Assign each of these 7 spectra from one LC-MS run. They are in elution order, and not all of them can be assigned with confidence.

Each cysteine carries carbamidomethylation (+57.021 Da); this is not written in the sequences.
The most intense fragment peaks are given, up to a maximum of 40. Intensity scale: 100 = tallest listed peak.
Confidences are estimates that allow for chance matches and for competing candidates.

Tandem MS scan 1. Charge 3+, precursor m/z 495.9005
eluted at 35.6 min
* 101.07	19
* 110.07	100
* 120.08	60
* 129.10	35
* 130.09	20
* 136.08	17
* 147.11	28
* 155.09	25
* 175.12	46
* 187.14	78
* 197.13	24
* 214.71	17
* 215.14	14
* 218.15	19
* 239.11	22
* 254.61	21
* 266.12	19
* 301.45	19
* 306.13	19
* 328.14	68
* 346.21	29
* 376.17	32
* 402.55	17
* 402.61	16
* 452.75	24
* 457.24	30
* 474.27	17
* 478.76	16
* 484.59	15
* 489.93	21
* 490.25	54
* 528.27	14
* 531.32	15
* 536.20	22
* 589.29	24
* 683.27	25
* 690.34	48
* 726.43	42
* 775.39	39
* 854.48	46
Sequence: THHCFLTDQGAAK, probability 99%
Modifications: only the fixed ones
Calculated mass: 1484.6830 Da
Intensity explained: 44%
Interpreted peaks:
* 101.07	19 Imm-Q
* 110.07	100 Imm-H
* 120.08	60 Imm-F
* 129.10	35 y1-H2O
* 130.09	20 y1-NH3
* 136.08	17 ?
* 147.11	28 y1
* 155.09	25 ?
* 175.12	46 ?
* 187.14	78 ?
* 197.13	24 ?
* 214.71	17 ?
* 215.14	14 ?
* 218.15	19 y2
* 239.11	22 b2
* 254.61	21 ?
* 266.12	19 ?
* 301.45	19 ?
* 306.13	19 ?
* 328.14	68 ?
* 346.21	29 y4
* 376.17	32 b3
* 402.55	17 ?
* 402.61	16 ?
* 452.75	24 ?
* 457.24	30 y5-NH3
* 474.27	17 y5
* 478.76	16 ?
* 484.59	15 ?
* 489.93	21 ?
* 490.25	54 ?
* 528.27	14 ?
* 531.32	15 ?
* 536.20	22 b4
* 589.29	24 y6
* 683.27	25 b5
* 690.34	48 y7
* 726.43	42 ?
* 775.39	39 ?
* 854.48	46 ?

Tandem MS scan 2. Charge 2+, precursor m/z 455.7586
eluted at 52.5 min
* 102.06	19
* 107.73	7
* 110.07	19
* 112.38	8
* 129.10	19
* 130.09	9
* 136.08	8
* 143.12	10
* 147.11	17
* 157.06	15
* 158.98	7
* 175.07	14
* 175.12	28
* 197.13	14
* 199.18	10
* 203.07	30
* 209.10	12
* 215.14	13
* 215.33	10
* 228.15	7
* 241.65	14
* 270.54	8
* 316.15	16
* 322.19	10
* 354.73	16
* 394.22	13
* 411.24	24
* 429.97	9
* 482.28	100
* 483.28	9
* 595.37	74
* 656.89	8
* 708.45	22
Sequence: SDLLAHVR, probability 99%
Modifications: none
Calculated mass: 909.5032 Da
Intensity explained: 66%
Interpreted peaks:
* 102.06	19 ?
* 107.73	7 ?
* 110.07	19 Imm-H
* 112.38	8 ?
* 129.10	19 ?
* 130.09	9 ?
* 136.08	8 ?
* 143.12	10 ?
* 147.11	17 ?
* 157.06	15 ?
* 158.98	7 ?
* 175.07	14 a2
* 175.12	28 y1
* 197.13	14 ?
* 199.18	10 ?
* 203.07	30 b2
* 209.10	12 internal AH
* 215.14	13 ?
* 215.33	10 ?
* 228.15	7 ?
* 241.65	14 y4^2
* 270.54	8 ?
* 316.15	16 b3
* 322.19	10 internal LAH
* 354.73	16 y6^2
* 394.22	13 y3-NH3
* 411.24	24 y3
* 429.97	9 ?
* 482.28	100 y4
* 483.28	9 ?
* 595.37	74 y5
* 656.89	8 ?
* 708.45	22 y6

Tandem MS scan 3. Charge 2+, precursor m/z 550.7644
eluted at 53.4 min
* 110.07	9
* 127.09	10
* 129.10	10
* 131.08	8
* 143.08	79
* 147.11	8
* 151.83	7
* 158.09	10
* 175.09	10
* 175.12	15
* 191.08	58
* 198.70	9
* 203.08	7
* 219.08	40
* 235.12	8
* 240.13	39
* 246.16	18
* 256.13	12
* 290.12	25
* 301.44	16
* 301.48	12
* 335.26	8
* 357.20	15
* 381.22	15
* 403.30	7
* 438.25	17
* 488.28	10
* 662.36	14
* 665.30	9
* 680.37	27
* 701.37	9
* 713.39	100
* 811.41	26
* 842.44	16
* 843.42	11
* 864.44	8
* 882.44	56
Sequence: SMAMELGPHK, probability 99%
Modifications: none
Calculated mass: 1099.5154 Da
Intensity explained: 41%
Interpreted peaks:
* 110.07	9 Imm-H
* 127.09	10 ?
* 129.10	10 y1-H2O
* 131.08	8 ?
* 143.08	79 ?
* 147.11	8 y1
* 151.83	7 ?
* 158.09	10 ?
* 175.09	10 ?
* 175.12	15 ?
* 191.08	58 a2
* 198.70	9 ?
* 203.08	7 ?
* 219.08	40 b2
* 235.12	8 ?
* 240.13	39 ?
* 246.16	18 ?
* 256.13	12 ?
* 290.12	25 b3
* 301.44	16 ?
* 301.48	12 ?
* 335.26	8 ?
* 357.20	15 ?
* 381.22	15 y3
* 403.30	7 ?
* 438.25	17 y4
* 488.28	10 ?
* 662.36	14 y6-H2O
* 665.30	9 ?
* 680.37	27 y6
* 701.37	9 ?
* 713.39	100 ?
* 811.41	26 y7
* 842.44	16 ?
* 843.42	11 ?
* 864.44	8 y8-H2O
* 882.44	56 y8

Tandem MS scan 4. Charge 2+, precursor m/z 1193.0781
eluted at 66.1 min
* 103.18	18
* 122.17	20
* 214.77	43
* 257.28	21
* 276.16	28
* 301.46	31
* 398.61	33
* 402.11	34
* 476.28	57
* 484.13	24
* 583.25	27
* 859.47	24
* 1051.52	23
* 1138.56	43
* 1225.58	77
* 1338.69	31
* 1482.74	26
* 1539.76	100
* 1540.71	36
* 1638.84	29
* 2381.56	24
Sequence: ASASSSGAQVGGSISSGSSASSVTVTR, probability 90%
Modifications: none
Calculated mass: 2384.1415 Da
Intensity explained: 55%
Interpreted peaks:
* 103.18	18 ?
* 122.17	20 ?
* 214.77	43 ?
* 257.28	21 ?
* 276.16	28 y2
* 301.46	31 ?
* 398.61	33 ?
* 402.11	34 ?
* 476.28	57 y4
* 484.13	24 ?
* 583.25	27 ?
* 859.47	24 ?
* 1051.52	23 y11
* 1138.56	43 y12
* 1225.58	77 y13
* 1338.69	31 y14
* 1482.74	26 y16
* 1539.76	100 y17
* 1540.71	36 ?
* 1638.84	29 y18
* 2381.56	24 ?

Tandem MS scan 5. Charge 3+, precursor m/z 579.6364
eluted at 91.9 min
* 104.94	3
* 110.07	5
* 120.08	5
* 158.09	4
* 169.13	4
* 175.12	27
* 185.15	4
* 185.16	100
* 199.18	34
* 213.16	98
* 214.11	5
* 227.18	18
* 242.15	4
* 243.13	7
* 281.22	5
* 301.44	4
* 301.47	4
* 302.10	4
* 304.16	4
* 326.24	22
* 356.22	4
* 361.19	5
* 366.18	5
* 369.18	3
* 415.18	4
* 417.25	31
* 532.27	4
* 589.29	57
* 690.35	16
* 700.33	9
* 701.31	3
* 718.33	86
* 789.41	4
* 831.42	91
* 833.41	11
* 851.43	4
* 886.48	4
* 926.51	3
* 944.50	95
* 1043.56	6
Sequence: VEHPSLTSPVTVEWR, probability 90%
Modifications: none
Calculated mass: 1735.8893 Da
Intensity explained: 10%
Interpreted peaks:
* 104.94	3 ?
* 110.07	5 Imm-H
* 120.08	5 ?
* 158.09	4 y1-NH3
* 169.13	4 ?
* 175.12	27 y1
* 185.15	4 ?
* 185.16	100 ?
* 199.18	34 ?
* 213.16	98 ?
* 214.11	5 ?
* 227.18	18 ?
* 242.15	4 ?
* 243.13	7 ?
* 281.22	5 ?
* 301.44	4 ?
* 301.47	4 ?
* 302.10	4 ?
* 304.16	4 ?
* 326.24	22 ?
* 356.22	4 ?
* 361.19	5 y2
* 366.18	5 b3
* 369.18	3 ?
* 415.18	4 ?
* 417.25	31 ?
* 532.27	4 ?
* 589.29	57 ?
* 690.35	16 y5
* 700.33	9 ?
* 701.31	3 ?
* 718.33	86 ?
* 789.41	4 y6
* 831.42	91 ?
* 833.41	11 b8-H2O
* 851.43	4 b8
* 886.48	4 y7
* 926.51	3 ?
* 944.50	95 ?
* 1043.56	6 ?

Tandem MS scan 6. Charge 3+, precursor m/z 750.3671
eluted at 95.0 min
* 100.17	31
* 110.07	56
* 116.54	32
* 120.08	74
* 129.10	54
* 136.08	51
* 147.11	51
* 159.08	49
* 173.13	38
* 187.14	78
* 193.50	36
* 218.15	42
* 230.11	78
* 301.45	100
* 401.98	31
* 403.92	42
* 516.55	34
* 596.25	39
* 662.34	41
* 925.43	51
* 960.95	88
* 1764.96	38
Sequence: SAAVALQEEREDAVALCSMAK, probability 90%
Modifications: only the fixed ones
Calculated mass: 2248.0828 Da
Intensity explained: 40%
Interpreted peaks:
* 100.17	31 ?
* 110.07	56 ?
* 116.54	32 ?
* 120.08	74 ?
* 129.10	54 y1-H2O
* 136.08	51 ?
* 147.11	51 y1
* 159.08	49 b2
* 173.13	38 ?
* 187.14	78 ?
* 193.50	36 ?
* 218.15	42 y2
* 230.11	78 b3
* 301.45	100 ?
* 401.98	31 ?
* 403.92	42 ?
* 516.55	34 ?
* 596.25	39 y5
* 662.34	41 ?
* 925.43	51 y16^2
* 960.95	88 y17^2
* 1764.96	38 ?

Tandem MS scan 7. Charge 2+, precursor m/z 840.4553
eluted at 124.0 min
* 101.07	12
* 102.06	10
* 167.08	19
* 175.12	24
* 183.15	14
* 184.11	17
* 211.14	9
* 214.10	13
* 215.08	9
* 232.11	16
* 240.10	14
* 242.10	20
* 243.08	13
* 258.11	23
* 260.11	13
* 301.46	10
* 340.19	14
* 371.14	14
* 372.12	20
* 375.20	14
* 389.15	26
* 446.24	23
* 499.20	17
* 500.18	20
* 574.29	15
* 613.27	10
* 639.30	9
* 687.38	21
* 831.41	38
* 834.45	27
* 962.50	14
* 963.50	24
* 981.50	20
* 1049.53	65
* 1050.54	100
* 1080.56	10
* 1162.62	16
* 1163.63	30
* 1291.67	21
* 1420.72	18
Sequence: IFPLEVGSVVGYSGQK, probability 60%; alternatively none of these, probability 40%
Interpreted peaks:
* 101.07	12 Imm-Q
* 102.06	10 Imm-E
* 167.08	19 ?
* 175.12	24 ?
* 183.15	14 ?
* 184.11	17 ?
* 211.14	9 ?
* 214.10	13 ?
* 215.08	9 ?
* 232.11	16 ?
* 240.10	14 ?
* 242.10	20 ?
* 243.08	13 ?
* 258.11	23 ?
* 260.11	13 ?
* 301.46	10 ?
* 340.19	14 ?
* 371.14	14 ?
* 372.12	20 ?
* 375.20	14 ?
* 389.15	26 ?
* 446.24	23 ?
* 499.20	17 ?
* 500.18	20 ?
* 574.29	15 ?
* 613.27	10 ?
* 639.30	9 y6
* 687.38	21 ?
* 831.41	38 ?
* 834.45	27 ?
* 962.50	14 ?
* 963.50	24 y10-H2O
* 981.50	20 y10
* 1049.53	65 ?
* 1050.54	100 ?
* 1080.56	10 y11
* 1162.62	16 ?
* 1163.63	30 ?
* 1291.67	21 ?
* 1420.72	18 ?
Looks chimeric with: QMEQISQFLQAAER/2 at m/z 839.91, with 175.12 y1 | 260.11 b2 | 375.20 y3 | 389.15 b3 | 446.24 y4 | 574.29 y5 | 687.38 y6 | 834.45 y7 | 962.50 y8 | 1049.53 y9 | 1162.62 y10

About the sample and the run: The sample material stems from Sus scrofa domesticus. Proteolytic enzyme: trypsin. Run on Q Exactive HF, fragmented with HCD.